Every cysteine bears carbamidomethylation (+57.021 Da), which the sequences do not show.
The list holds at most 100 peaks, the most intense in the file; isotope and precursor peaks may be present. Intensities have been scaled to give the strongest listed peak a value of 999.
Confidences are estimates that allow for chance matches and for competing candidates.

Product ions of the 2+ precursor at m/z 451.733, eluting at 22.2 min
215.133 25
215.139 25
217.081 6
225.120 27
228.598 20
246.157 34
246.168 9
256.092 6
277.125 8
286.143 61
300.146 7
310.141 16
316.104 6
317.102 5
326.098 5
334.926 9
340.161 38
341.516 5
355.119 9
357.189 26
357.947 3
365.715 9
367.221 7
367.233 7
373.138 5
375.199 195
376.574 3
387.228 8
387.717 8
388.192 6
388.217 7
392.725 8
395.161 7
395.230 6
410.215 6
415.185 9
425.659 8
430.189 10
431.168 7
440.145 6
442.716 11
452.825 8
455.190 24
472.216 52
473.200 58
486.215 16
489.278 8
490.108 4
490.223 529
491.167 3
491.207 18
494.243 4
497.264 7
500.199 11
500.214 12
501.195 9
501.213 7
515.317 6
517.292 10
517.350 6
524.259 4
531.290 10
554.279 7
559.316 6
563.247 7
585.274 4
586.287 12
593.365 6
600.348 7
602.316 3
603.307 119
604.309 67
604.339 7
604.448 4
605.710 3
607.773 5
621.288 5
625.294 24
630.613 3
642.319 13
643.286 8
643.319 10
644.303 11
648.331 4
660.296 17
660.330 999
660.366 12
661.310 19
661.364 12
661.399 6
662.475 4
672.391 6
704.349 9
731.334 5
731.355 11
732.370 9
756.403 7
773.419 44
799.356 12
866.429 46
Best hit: ELGLDEAR (99%)
PTMs: none
Elemental formula: C37H63N11O15
Theoretical neutral mass: 901.4505 Da
Cleavages seen: 6 of 7
Protein match: P-type Zn(2+) transporter (CCNA_02811, A0A0H3CA19)
Residues: 535-542
Neutral mass: 901.451 Da
Marked peaks: a2+ at 215.139; b2-H2O+ at 225.120; y2+ at 246.157; y3-H2O+ at 357.189; y3+ at 375.199; b4-H2O+ at 395.230; int. GLDE at 415.185; y4-H2O+ at 472.216; y4-NH3+ at 473.200; y4+ at 490.223; y5-NH3+ at 586.287; y5+ at 603.307; y5+ 13C at 604.309; y6-H2O+ at 642.319; y6-H2O+ 13C at 643.319; y6+ at 660.330; y7-NH3+ at 756.403; y7+ at 773.419

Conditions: Taxon: Caulobacter vibrioides NA1000. enzyme=trypsin. MS used: timsTOF Pro.